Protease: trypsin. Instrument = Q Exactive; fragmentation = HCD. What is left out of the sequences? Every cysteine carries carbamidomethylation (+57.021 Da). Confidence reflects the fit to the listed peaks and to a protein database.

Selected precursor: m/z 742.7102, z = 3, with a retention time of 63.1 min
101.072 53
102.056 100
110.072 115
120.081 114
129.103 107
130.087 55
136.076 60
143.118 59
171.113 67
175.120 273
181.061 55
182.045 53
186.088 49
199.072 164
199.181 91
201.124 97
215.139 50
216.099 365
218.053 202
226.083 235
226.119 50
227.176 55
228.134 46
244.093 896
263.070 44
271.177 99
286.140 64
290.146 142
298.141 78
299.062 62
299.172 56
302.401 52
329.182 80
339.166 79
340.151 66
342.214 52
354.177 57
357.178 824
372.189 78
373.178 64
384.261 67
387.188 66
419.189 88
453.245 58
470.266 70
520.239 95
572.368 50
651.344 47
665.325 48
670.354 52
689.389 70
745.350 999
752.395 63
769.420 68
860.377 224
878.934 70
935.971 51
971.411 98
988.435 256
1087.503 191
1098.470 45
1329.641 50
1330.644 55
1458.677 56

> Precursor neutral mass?
From (m/z − 1.00728) × 3 we get 2225.109 Da.

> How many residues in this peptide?
19 amino acid residues.

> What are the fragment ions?
175.120 is y1 +R, 290.146 is y2 +D, 419.189 is y3 +E, 520.239 is y4 +T, 745.350 is y6 +PQ, 373.178 is y6^2+, 860.377 is y7 +D, 988.435 is y8 +Q, 1087.503 is y9 +V, 1329.641 is y10 +K[GG], 665.325 is y10^2+, 1458.677 is y11 +E, 878.934 is y15^2+, 244.093 is b2 +NE, 357.178 is b3 +L, 470.266 is b4 +L, 971.411 is y8-NH3, 226.083 is b2-H2O, 339.166 is b3-H2O, 340.151 is b3-NH3, 216.099 is a2, 329.182 is a3, 143.118 is int LG-CO, 171.113 is int LG, 186.088 is int GAG, 199.181 is int LL-CO, 226.119 is int PQ, 227.176 is int LL, 228.134 is int VQ, 299.172 is int LGAG, 342.214 is int K[GG]V, 354.177 is int EK[GG]-H2O, 372.189 is int EK[GG], 101.072 is imm. Q, 102.056 is imm. E, 1330.644 is y10 iso1

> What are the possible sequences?
* NELLGAGIEK[GG]VQDPQTEDR (0.90)

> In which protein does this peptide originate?
Fizzy-related protein homolog (FZR1, Q9UM11), residues 97 to 115.

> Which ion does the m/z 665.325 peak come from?
m/z 665.325, ion y10^2+, the last 10 residues (KVQDPQTEDR), charge 2+.